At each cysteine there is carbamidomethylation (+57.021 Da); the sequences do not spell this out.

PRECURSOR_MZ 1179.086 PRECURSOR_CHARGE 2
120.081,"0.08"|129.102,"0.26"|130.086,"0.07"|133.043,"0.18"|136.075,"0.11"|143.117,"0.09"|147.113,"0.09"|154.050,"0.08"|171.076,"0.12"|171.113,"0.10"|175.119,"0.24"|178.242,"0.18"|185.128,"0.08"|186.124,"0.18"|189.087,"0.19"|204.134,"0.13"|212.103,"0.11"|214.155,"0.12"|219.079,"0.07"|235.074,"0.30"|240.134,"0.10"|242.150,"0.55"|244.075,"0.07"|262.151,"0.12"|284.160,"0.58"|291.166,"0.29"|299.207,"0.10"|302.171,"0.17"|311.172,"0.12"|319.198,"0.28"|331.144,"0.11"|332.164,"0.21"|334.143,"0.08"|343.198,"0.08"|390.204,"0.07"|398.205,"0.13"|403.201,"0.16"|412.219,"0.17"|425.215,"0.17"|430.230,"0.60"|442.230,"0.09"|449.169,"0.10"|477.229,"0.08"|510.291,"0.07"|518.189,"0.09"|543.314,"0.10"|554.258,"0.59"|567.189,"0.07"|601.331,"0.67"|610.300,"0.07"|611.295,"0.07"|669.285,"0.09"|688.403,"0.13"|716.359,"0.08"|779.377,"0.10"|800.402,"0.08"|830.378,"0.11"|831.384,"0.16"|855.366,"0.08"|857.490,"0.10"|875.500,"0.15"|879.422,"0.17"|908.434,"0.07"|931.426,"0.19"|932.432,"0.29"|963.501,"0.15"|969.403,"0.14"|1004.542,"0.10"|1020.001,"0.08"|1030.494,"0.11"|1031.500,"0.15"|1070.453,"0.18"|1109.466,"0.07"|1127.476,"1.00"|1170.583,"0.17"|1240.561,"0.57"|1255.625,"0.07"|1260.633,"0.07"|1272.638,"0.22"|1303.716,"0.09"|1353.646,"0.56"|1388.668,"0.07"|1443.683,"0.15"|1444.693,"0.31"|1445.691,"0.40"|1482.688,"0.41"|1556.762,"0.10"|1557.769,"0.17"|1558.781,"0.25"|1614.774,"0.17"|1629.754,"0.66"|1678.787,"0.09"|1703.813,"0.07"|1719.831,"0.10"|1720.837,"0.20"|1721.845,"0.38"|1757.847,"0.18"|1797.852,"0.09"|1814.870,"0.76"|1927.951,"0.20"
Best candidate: STLQIGKFELLGTNWDEYSR (very likely)
PTMs: none | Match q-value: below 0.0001 | From protein: Alanyl-tRNA synthetase domain protein (CLI71_09150, A0A0H5B1Y3) | Species: Prevotella intermedia | Precursor neutral mass: 2356.157 Da
Annotation:
120.081  immonium F
136.075  immonium Y
143.117  IG-CO internal
171.076  b2-H2O+
171.113  IG internal
175.119  y1+
186.124  GK internal
189.087  b2+
214.155  LQ-CO internal
242.150  LQ internal
262.151  y2+
284.160  b3-H2O+
299.207  IGK internal
302.171  b3+
343.198  TLQ internal
390.204  FEL internal
412.219  b4-H2O+
425.215  y3+
430.230  b4+
543.314  b5+
554.258  y4+
669.285  y5+
855.366  y6+
857.490  b8-H2O+
875.500  b8+
879.422  y14++
969.403  y7+
1004.542  b9+
1020.001  y17-NH3++
1070.453  y8+
1109.466  y9-H2O+
1127.476  y9+
1170.583  precursor-NH3++
1240.561  y10+
1353.646  y11+
1482.688  y12+
1629.754  y13+
1757.847  y14+
1797.852  y15-NH3+
1814.870  y15+
1927.951  y16+
Likely interfering peptide: SM[Oxidation]VDSVYLGDQLVTGYSNFSR (2+), giving b2+ 235.074, b3+ 334.143, b4+ 449.169, y7+ 830.378, y8+ 931.426, y9+ 1030.494, y13+ 1443.683, y14+ 1556.762, y15+ 1719.831

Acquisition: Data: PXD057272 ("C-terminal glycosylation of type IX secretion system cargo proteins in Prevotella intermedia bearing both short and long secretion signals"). The sample is from Prevotella intermedia ATCC 25611 = DSM 20706. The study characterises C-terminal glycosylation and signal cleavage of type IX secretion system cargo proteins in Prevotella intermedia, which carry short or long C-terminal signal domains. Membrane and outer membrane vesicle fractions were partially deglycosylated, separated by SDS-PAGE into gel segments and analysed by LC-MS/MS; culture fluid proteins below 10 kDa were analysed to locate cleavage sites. Experimental condition: strain: ATCC 25611; medium: brain-heart infusion and tryptic soy broth with hemin, vitamin K and cysteine; time: 24 h growth. The protein sample was treated with trypsin for digestion. The measurements were made on Orbitrap Fusion Lumos.